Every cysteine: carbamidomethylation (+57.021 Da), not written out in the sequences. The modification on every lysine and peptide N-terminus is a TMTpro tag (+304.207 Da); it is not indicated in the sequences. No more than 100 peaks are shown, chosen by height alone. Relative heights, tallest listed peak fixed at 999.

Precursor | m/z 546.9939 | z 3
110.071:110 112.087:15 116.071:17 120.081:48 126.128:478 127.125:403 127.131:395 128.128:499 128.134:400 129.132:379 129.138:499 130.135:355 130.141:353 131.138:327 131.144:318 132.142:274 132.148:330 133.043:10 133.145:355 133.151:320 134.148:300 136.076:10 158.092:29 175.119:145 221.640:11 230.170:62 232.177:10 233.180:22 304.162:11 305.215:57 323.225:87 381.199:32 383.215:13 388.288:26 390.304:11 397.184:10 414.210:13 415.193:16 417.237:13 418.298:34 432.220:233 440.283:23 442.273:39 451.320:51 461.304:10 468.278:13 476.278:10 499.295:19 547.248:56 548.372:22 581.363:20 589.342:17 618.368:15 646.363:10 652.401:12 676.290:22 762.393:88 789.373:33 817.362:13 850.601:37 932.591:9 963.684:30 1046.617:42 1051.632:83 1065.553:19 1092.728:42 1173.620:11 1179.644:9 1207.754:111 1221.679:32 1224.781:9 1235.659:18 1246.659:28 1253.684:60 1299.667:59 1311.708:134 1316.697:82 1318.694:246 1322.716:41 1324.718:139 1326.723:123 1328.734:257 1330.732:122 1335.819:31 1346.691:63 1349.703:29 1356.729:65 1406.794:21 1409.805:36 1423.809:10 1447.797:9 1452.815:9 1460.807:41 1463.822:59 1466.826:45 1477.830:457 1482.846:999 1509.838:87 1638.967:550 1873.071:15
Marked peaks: prec (1638.967) | tag reporter (128.128) | tag reporter (129.138) | tag reporter (126.128) | tag reporter (127.125) | tag reporter (128.134) | tag reporter (127.131) | tag reporter (129.132) | tag reporter (130.135) | tag reporter (133.145) | tag reporter (130.141) | tag reporter (132.148) | tag reporter (131.138) | tag reporter (133.151) | tag reporter (131.144) | tag reporter (134.148) | tag reporter (132.142) | y3 (432.220) | y1 (175.119) | b5 (1207.754) | whole tag (305.215) | b4 (1092.728) | b2 (850.601) | b1 (418.298) | y6 (789.373) | y7 (1221.679) | b6 (1335.819) | b3 (963.684) | y1-17 (158.092) | y5 (676.290) | y3-17 (415.193) | imm R-17 (112.087) | y3-18 (414.210) | a1 (390.304) | y2 (304.162)
Candidates:
#1 LKIEDQER (prob. 90%)
Calculated mass: 1637.9598 Da; Mass error: +0.1 ppm; Cleavages seen: 7 of 7; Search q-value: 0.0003; Order not fixed by the main ion series: none

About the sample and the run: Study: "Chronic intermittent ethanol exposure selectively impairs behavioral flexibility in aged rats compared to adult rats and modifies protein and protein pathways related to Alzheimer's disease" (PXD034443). The sample derives from Rattus norvegicus. Sample conditions: material: hippocampus; time: young adult (8 weeks old at start); tmt mix: ethanol gavage and water gavage rats; fraction: 5. The enzyme used for digestion was trypsin. For these measurements the instrument was Q Exactive HF.